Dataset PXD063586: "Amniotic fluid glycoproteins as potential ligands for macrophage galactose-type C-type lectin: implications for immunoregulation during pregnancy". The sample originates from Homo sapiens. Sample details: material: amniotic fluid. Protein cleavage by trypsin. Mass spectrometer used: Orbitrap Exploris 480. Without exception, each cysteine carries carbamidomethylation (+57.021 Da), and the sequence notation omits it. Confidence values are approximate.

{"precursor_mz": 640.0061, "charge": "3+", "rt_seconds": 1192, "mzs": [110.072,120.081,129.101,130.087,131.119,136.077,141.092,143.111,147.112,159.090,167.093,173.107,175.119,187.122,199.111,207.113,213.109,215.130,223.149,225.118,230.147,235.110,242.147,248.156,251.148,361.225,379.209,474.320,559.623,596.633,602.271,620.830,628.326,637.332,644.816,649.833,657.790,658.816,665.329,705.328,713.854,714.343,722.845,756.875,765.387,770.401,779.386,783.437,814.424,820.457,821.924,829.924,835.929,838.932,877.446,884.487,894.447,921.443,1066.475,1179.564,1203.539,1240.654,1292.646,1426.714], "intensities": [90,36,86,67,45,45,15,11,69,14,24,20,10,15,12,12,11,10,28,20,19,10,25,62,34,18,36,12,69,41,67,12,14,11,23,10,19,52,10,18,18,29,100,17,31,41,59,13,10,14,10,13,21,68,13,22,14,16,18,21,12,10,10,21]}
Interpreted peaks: nothing assigned
Best match: not identified
Measured neutral mass: 1916.996 Da